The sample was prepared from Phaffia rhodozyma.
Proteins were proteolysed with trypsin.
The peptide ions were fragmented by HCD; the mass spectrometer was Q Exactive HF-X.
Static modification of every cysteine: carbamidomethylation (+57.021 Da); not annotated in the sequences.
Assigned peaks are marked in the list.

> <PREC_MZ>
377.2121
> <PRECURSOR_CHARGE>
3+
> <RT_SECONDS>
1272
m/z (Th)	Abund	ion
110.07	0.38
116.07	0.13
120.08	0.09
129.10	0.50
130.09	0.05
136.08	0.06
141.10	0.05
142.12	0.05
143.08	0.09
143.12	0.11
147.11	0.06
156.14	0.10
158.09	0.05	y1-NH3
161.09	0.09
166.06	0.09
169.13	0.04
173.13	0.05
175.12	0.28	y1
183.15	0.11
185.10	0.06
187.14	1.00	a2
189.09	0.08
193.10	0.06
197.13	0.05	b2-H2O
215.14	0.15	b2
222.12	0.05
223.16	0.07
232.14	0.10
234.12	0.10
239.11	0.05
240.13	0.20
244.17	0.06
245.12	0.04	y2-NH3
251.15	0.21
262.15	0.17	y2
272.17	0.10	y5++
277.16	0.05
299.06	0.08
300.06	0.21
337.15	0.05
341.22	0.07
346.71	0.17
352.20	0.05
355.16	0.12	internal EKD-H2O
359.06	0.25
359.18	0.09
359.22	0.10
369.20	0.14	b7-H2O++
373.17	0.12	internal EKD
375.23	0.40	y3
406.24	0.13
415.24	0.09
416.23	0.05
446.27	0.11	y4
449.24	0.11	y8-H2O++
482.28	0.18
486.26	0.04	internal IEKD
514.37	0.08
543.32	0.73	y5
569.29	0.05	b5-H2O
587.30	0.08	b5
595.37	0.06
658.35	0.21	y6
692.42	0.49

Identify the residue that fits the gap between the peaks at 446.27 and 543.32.
The spacing of 97.05 matches proline (P), whose residue mass is 97.05.

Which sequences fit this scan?
1) TIEKDPALSR: 99%

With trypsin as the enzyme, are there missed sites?
1 found, after K4.

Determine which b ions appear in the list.
b2 and b5.